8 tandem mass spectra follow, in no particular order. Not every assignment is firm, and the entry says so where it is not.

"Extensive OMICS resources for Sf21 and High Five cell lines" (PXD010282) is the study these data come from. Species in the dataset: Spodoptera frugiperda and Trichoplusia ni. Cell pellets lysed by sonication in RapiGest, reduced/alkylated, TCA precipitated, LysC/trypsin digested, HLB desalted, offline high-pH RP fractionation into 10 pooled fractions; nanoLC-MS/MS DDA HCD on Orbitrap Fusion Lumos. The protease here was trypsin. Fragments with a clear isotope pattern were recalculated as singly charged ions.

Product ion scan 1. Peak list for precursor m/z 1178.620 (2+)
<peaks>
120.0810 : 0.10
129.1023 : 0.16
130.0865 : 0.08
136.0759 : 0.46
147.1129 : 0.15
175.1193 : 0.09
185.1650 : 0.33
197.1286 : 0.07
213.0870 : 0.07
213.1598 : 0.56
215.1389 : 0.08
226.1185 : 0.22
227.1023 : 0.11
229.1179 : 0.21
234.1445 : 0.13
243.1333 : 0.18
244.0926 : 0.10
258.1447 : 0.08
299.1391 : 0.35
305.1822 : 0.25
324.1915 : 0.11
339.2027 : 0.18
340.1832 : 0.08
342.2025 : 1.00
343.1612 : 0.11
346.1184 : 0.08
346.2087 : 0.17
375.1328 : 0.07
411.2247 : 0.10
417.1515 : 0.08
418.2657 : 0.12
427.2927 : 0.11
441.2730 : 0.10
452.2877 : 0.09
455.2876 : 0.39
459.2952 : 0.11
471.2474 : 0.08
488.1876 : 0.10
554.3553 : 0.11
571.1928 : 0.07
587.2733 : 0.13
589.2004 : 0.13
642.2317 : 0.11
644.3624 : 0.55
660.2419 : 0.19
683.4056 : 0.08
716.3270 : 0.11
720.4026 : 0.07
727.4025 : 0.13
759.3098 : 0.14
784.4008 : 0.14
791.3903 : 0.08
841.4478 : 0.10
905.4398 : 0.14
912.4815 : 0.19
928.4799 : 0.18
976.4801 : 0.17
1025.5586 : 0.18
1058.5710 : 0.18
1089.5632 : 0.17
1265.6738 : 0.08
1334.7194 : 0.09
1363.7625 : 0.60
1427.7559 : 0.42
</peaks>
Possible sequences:
- LVELVENMPQILANM[+15.9949]PEIASK picked at isotope +1, 0.99
Stretches of unproven order: L1-V2, E6-M8, P9-I11, P16-E17
What each peak is:
b3 342.2025
y13-CH4SO 1363.7625
b2 213.1598
y6 644.3624
y13 1427.7559
b4 455.2876
a2 185.1650
y3 305.1822
PQ internal 226.1185
VE internal 229.1179
y9-CH4SO 912.4815
y10-CH4SO 1025.5586
EL internal 243.1333
b8 928.4799
PQI internal 339.2027
y9 976.4801
y10 1089.5632
y1-H2O 129.1023
y1 147.1129
y8 905.4398
y7-CH4SO 727.4025
y2 234.1445
y4 418.2657
PE internal 227.1023
b3-H2O 324.1915
b5 554.3553
a4 427.2927
VEN internal 343.1612
VELV internal 441.2730
y8-CH4SO 841.4478
EN internal 244.0926
PEIA internal 411.2247
PQIL internal 452.2877
ELVE internal 471.2474
EL-CO internal 215.1389
y1-NH3 130.0865
y7 791.3903
ENM internal 375.1328

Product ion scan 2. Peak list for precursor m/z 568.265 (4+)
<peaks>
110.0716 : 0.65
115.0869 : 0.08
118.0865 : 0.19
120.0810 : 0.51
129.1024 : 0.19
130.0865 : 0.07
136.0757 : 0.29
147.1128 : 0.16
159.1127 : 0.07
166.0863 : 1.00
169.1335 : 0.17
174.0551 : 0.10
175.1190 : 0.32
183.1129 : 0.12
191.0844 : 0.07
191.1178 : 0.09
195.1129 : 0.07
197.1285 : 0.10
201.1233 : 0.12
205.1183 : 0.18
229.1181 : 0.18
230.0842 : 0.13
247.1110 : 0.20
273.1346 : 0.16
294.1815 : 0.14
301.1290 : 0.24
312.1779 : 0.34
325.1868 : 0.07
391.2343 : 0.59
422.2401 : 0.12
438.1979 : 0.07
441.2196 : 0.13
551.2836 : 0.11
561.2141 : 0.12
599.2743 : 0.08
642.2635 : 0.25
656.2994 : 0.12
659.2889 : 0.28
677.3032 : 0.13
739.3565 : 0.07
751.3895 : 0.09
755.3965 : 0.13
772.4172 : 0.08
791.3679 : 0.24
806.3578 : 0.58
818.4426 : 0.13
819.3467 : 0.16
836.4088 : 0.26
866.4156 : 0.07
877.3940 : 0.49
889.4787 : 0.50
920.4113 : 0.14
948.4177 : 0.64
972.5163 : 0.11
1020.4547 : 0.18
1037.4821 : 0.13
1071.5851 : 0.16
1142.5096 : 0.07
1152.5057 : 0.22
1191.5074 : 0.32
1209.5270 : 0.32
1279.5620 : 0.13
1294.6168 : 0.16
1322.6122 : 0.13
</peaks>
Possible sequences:
- HYKPPQDGNDGLAAFW[+31.9898]EHR, 0.90
Stretches of unproven order: H1-Y2, K3-Q6, G8-N9
What each peak is:
imm H 110.0716
y5 806.3578
imm F 120.0810
y6 877.3940
y2 312.1779
b11-H2O 1191.5074
y1 175.1190
b11 1209.5270
imm Y 136.0757
y4 659.2889
y4-NH3 642.2635
b2 301.1290
b10 1152.5057
b9-NH3 1020.4547
a2 273.1346
a12 1294.6168
b12 1322.6122
y3 441.2196
b9 1037.4821
b6 751.3895
PPQD internal 438.1979
PP internal 195.1129
b7 866.4156

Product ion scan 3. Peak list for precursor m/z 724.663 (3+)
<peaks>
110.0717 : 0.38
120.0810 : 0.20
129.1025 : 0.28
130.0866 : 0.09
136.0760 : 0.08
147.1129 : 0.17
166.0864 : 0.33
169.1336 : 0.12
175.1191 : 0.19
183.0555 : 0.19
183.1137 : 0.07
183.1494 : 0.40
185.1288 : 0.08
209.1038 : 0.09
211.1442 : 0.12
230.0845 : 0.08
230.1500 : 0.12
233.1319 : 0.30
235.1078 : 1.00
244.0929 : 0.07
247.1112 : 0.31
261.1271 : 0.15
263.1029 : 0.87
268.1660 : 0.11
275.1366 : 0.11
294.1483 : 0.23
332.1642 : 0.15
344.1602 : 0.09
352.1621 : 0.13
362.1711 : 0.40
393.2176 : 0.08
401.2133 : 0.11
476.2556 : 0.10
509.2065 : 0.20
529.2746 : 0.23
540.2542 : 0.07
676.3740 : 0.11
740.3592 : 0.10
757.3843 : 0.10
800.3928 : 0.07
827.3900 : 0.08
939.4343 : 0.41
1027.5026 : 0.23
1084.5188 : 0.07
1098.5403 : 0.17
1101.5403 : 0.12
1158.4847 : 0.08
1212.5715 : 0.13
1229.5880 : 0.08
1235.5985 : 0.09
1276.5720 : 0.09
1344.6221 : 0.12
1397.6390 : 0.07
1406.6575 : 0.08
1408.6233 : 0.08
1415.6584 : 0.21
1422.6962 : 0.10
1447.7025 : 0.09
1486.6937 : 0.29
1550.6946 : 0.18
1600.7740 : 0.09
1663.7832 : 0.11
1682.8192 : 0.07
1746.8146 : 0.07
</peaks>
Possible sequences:
- DFVM[+15.9949]IAADQSNSHSIM[+31.9898]VMK, 0.30
- DFVM[+15.9949]IAADQSNSHSIMVM[+31.9898]K, 0.05
Same sequence; the site is what is uncertain.
What each peak is for the first candidate:
a2 235.1078
b2 263.1029
b3 362.1711
imm H 110.0717
y1-H2O 129.1025
b4 509.2065
imm F 120.0810
y14 1550.6946
y1 147.1129
M[+15.9949]IA internal 332.1642
y2-NH3 261.1271
y15 1663.7832
y11-NH3 1276.5720
b3-H2O 344.1602
y1-NH3 130.0866
y12 1408.6233
y4 540.2542
y16-CH4SO 1746.8146

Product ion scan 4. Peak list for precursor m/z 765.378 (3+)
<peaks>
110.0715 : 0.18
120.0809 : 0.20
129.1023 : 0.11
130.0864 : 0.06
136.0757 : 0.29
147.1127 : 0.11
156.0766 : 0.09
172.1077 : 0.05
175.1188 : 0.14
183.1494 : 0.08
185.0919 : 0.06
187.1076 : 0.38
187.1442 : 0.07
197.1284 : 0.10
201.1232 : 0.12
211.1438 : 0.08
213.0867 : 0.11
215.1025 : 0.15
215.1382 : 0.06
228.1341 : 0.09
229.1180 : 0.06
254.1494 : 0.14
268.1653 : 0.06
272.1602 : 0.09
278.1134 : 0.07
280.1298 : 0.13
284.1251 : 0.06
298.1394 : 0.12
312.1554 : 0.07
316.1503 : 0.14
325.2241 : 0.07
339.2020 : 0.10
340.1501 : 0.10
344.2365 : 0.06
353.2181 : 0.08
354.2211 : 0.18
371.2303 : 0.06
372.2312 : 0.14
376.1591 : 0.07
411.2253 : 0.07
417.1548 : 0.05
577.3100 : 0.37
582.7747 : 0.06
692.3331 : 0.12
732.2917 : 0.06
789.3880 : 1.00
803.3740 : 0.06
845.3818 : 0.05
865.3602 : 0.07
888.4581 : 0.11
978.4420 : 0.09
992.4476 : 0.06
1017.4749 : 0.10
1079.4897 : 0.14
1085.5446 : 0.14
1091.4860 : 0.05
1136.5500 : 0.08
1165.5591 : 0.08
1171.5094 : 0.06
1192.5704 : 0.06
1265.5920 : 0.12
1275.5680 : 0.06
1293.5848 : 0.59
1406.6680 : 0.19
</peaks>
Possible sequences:
- DVTLAQHHDFELVPDALW[+31.9898]R, 0.90
Stretches of unproven order: D1-V2, L4-D9, A16-W18
What each peak is:
y6 789.3880
b11 1293.5848
a2 187.1076
y4 577.3100
imm F 120.0809
b12 1406.6680
imm H 110.0715
b2 215.1025
y1 175.1188
b3 316.1503
VT internal 201.1232
a11 1265.5920
y5 692.3331
b3-H2O 298.1394
PD internal 213.0867
y7 888.4581
b9 1017.4749
VP internal 197.1284
b4-H2O 411.2253
VPD internal 312.1554
y2-NH3 376.1591
TL-CO internal 187.1442
b10++ 582.7747
TL internal 215.1382
PD-CO internal 185.0919
b11-H2O 1275.5680
PDA internal 284.1251

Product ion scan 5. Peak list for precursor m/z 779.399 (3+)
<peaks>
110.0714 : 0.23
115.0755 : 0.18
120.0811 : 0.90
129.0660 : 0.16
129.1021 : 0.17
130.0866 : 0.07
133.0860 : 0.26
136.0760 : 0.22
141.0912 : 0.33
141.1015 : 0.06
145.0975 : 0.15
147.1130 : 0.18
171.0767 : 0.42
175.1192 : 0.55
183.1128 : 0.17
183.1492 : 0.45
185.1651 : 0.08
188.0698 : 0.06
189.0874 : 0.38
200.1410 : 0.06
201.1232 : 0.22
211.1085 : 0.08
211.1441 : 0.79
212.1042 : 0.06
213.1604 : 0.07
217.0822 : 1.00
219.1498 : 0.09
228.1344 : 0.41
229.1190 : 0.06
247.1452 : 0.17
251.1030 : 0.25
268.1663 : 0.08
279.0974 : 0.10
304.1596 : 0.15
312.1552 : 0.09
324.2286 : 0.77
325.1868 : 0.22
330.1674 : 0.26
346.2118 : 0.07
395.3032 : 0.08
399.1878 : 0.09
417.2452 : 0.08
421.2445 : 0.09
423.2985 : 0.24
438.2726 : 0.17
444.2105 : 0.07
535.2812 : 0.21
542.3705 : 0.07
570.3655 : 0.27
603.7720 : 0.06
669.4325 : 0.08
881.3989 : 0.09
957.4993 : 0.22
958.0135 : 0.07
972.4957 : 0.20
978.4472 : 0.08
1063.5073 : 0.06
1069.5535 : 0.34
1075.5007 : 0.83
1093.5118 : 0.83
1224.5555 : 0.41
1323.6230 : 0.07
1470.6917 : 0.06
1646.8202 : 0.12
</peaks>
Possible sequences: unassigned

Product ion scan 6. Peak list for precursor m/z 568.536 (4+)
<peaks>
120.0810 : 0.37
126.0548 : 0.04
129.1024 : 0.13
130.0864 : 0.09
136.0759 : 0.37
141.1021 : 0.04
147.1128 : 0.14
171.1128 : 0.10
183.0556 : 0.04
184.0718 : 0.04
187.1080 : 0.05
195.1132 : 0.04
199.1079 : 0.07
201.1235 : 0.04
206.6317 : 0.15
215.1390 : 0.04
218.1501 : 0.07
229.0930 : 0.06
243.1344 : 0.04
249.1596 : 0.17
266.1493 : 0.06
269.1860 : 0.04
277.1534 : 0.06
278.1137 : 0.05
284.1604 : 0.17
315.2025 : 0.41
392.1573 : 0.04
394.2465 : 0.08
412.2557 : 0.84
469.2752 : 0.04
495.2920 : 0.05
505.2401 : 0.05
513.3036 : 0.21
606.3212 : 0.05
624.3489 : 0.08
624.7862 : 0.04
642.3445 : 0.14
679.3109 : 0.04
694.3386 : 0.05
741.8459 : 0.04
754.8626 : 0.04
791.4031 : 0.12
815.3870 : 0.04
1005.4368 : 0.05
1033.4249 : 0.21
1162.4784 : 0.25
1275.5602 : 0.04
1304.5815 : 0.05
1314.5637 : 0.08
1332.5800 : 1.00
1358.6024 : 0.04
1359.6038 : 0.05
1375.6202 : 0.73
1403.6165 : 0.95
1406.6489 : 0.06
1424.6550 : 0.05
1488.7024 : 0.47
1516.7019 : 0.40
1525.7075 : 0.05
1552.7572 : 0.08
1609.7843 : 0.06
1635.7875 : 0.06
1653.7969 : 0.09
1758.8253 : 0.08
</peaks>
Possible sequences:
- LYNNITFEELGALLETPPAK, carrying a calcium ion in place of two protons (+37.947 Da) at an undetermined site, 0.90
What each peak is:
b11 1332.5800
b12 1403.6165
y4 412.2557
a12 1375.6202
a13 1488.7024
y3 315.2025
b13 1516.7019
imm Y 136.0759
imm F 120.0810
b9 1162.4784
b8 1033.4249
y5 513.3036
a2 249.1596
y4++ 206.6317
y1 147.1128
y6 642.3445
y1-H2O 129.1024
LG internal 171.1128
y1-NH3 130.0864
y15 1653.7969
y14 1552.7572
y4-H2O 394.2465
b11-H2O 1314.5637
b15 1758.8253
y2 218.1501
TP internal 199.1079
b2 277.1534
PPA internal 266.1493
y15-H2O 1635.7875
NN internal 229.0930
b4 505.2401
y13-H2O++ 694.3386
a11 1304.5815
YN internal 278.1137
a8 1005.4368
y5-H2O 495.2920
IT internal 215.1390
EL internal 243.1344
YNN internal 392.1573
b10 1275.5602
y2-NH3 201.1235
PP internal 195.1132

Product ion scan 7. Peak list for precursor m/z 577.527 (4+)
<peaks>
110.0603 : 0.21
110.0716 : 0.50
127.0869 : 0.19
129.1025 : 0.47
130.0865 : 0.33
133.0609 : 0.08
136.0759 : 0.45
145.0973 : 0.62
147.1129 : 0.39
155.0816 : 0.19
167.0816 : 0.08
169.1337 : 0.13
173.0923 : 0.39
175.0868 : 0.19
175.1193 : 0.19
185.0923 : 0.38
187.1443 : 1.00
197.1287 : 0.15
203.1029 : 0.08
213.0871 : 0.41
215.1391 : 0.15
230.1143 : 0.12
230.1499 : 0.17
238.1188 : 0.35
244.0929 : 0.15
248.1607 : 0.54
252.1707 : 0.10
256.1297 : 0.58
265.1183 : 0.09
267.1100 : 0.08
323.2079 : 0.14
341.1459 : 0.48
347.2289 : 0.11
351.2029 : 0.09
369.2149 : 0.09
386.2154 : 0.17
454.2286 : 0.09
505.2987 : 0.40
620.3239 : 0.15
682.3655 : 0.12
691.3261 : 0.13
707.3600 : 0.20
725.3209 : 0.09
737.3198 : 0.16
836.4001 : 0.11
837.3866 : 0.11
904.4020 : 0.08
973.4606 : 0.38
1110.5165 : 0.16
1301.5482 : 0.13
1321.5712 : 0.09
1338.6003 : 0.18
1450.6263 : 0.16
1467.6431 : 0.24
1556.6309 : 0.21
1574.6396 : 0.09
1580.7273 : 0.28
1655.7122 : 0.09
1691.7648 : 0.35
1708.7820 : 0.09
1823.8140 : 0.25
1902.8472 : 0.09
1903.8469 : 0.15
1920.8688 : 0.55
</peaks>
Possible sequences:
- ATTLPDQLENNHHESN[+0.9840]GTVTK, 0.99
Stretches of unproven order: A1-T2, T3-L4, G17-T18
What each peak is:
TL-CO internal 187.1443
a2 145.0973
b3-H2O 256.1297
y17 1920.8688
y2 248.1607
imm H 110.0716
PDQ internal 341.1459
y1-H2O 129.1025
PD internal 213.0871
y5 505.2987
b2 173.0923
y1 147.1129
PD-CO internal 185.0923
y9 973.4606
y15-NH3 1691.7648
y1-NH3 130.0865
y14 1580.7273
y16 1823.8140
y13 1467.6431
y7 707.3600
b2-H2O 155.0816
y12 1338.6003
y2-H2O 230.1499
y13-NH3 1450.6263
y10 1110.5165
TL-H2O internal 197.1287
TL internal 215.1391
y17-NH3 1903.8469
y6 620.3239
DQ internal 244.0929
y8 836.4001
y3 347.2289
b4-H2O 369.2149
y15 1708.7820
y17-H2O 1902.8472
LPDQ internal 454.2286
y13-H2O++ 725.3209
y12-NH3 1321.5712
HE internal 267.1100
TT internal 203.1029

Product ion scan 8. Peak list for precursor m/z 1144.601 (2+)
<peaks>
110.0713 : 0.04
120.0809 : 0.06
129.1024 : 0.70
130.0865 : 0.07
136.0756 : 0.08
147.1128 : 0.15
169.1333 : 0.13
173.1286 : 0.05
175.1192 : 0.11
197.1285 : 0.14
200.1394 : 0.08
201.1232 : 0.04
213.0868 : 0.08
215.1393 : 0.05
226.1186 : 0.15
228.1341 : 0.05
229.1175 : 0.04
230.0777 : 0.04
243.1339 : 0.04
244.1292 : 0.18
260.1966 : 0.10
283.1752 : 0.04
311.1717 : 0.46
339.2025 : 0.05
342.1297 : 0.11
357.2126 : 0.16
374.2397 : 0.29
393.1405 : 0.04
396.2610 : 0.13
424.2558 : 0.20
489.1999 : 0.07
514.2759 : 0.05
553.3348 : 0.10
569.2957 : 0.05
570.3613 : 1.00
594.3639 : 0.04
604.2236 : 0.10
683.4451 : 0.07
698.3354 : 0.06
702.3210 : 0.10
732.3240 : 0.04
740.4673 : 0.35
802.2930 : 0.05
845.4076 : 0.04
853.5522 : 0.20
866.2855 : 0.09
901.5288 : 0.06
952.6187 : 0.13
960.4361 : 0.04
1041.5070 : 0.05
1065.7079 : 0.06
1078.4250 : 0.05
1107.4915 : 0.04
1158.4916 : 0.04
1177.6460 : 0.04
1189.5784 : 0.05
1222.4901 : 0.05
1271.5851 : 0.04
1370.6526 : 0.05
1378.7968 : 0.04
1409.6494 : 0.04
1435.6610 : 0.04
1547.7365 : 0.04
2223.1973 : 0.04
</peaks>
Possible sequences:
- IDKPDEFDM[+15.9949]DIVIGLPVNIK picked at isotope +1, 0.99
Stretches of unproven order: I1-D2, P4-D5, M9-D10, P16-V17
What each peak is:
y5 570.3613
y1-H2O 129.1024
PVN internal 311.1717
y7 740.4673
y3 374.2397
LPVN internal 424.2558
y8 853.5522
DK internal 244.1292
b3 357.2126
y1 147.1128
PV internal 197.1285
y9 952.6187
PV-CO internal 169.1333
PDE internal 342.1297
y5-NH3 553.3348
y2 260.1966
PDEFD internal 604.2236
NI-CO internal 200.1394
PD internal 213.0868
y6 683.4451
y1-NH3 130.0865
PDEF internal 489.1999
imm F 120.0809
b6 698.3354
y10 1065.7079
NI internal 228.1341
b10 1222.4901
b12-CH4SO 1370.6526
b5 569.2957
b3-H2O 339.2025
b10-CH4SO 1158.4916
b13 1547.7365
b2 229.1175
a2 201.1232
b11-CH4SO 1271.5851
b7 845.4076
y13-CH4SO 1378.7968
b8 960.4361